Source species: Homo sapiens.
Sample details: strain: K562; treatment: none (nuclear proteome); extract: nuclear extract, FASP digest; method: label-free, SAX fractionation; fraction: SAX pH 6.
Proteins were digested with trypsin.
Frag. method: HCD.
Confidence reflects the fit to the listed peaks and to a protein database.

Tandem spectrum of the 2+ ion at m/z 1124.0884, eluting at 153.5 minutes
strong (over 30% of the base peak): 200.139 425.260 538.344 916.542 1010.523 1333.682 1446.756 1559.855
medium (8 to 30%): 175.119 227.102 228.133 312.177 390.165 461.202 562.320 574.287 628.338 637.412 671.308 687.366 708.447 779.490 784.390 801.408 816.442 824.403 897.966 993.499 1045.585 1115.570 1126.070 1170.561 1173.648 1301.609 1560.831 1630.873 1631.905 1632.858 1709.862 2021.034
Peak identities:
mz,ion
175.119,y1 +R
312.177,y2 +H
425.260,y3 +L
538.344,y4 +L
637.412,y5 +V
708.447,y6 +A
779.490,y7 +A
916.542,y8 +H
1045.585,y9 +E
1173.648,y10 +Q
1333.682,y11 +C(cam)
1446.756,y12 +L
1559.855,y13 +L
1630.873,y14 +A
1010.523,y17^2+ +PEY
228.133,b2 +NL
801.408,b7
671.308,b6-NH3
784.390,b7-NH3
200.139,a2
1115.570,parent-NH3^2+
227.102,int. PE
390.165,int. PEY
461.202,int. PEYA
574.287,int. PEYAL
687.366,int. PEYALL
Best match: NLPEYALLC(cam)QEHAAVLLHR
Estimated confidence: 99%
PTMs: carbamidomethylation on C9
Chemical formula: C100H159N29O28S
Calculated monoisotopic mass: 2246.1630 Da
Explained intensity: 79%
Bonds covered: 15 of 18
Source protein: Integrator complex subunit 1 (INTS1, Q8N201)
Protein's organism: Homo sapiens
Neutral mass: 2246.162 Da
Order not fixed by the main ion series: N1-L2, P3-Y5